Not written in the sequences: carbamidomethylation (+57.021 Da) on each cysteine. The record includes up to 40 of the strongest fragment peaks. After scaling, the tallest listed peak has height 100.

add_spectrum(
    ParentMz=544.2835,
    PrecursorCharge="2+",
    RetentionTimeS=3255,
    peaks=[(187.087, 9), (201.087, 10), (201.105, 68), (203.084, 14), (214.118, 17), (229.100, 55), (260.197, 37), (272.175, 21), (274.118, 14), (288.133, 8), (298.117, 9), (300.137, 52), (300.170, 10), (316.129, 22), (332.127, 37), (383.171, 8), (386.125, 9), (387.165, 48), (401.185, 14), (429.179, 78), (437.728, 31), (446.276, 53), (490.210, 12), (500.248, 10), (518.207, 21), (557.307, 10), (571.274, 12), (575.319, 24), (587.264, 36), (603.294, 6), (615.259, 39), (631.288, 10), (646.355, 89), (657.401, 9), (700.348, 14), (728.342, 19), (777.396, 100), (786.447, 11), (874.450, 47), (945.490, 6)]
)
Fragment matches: 260.197 (y2) | 446.276 (y3) | 575.319 (y4) | 646.355 (y5) | 777.396 (y6) | 874.450 (y7) | 437.728 (y7²⁺) | 945.490 (y8) | 214.118 (b3) | 557.307 (y4-H2O) | 500.248 (y9-NH3²⁺) | 300.137 (int APM) | 332.127 (int MAE) | 387.165 (int AEW) | 429.179 (int PMAE) | 518.207 (int MAEW) | 615.259 (int PMAEW) | 728.342 (int PMAEWL)
Assignment: AAAPMAEWLK [0.99]
Theoretical neutral mass: 1086.5532 Da
Bond coverage: 7 of 9
Source protein: Cytoplasmic dynein 2 heavy chain 1 (LMXM_33_4160, E9B5L1)
Organism: Leishmania mexicana
Observed mass: 1086.552 Da
Stretches of unproven order: L9-K10

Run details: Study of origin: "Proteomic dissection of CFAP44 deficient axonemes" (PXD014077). The origin of the sample is Leishmania mexicana MHOM/GT/2001/U1103. Experimental condition: strain: MHOM/GT/2001/U1103 Cas9 T7; material: flagellar skeletons (axonemes) of promastigotes; genotype: parental (Cas9 T7); extract: detergent- and salt-insoluble flagellar skeleton fraction. Digestion protease: trypsin. Instrument = Q Exactive; fragmentation = HCD.